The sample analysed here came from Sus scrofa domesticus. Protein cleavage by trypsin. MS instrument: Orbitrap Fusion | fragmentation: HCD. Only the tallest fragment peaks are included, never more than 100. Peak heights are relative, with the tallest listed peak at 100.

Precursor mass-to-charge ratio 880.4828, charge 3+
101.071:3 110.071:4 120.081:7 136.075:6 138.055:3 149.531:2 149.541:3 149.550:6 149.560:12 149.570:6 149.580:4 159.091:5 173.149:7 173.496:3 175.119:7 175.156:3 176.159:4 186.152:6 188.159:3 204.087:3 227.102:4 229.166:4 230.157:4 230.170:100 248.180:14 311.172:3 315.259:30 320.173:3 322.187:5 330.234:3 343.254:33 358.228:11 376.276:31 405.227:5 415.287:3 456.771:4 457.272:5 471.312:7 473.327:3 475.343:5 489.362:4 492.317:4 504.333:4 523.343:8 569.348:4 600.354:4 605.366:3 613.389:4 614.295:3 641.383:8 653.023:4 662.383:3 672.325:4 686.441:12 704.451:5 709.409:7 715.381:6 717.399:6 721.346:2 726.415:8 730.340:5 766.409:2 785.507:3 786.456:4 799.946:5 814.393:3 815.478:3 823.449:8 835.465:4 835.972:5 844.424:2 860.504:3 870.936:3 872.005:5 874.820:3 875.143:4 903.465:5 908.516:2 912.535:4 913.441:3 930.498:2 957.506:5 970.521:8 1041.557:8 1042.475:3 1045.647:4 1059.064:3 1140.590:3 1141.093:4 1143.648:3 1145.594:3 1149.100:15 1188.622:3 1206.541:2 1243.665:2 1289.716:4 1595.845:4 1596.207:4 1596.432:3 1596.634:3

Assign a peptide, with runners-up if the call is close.
[TMT6plex]-IPEGK[TMT6plex]PENQFAFNGEFK[TMT6plex]
ID confidence: near certain

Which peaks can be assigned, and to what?
101.071 imm. Q, 120.081 imm. F, 230.170 tag ion, 315.259 a1, 343.254 b1, 376.276 y1, 492.317 b5(2+), 523.343 y2, 569.348 b3, 605.366 b7(2+), 641.383 int PEGK[TMT6plex], 662.383 b8(2+), 709.409 y4, 726.415 b9(2+), 799.946 b10(2+), 823.449 y5, 835.465 b11(2+), 835.972 b11(2+) iso1, 957.506 b13-NH3(2+), 970.521 y6, 1041.557 y7, 1059.064 b15(2+), 1140.590 y16-NH3(2+), 1141.093 y16-NH3(2+) iso1, 1149.100 y16(2+), 1188.622 y8

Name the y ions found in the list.
y1, y2, y4, y5, y6, y7, y8 and y16.

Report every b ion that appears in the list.
b1, b3, b5, b7, b8, b9, b10, b11 and b15.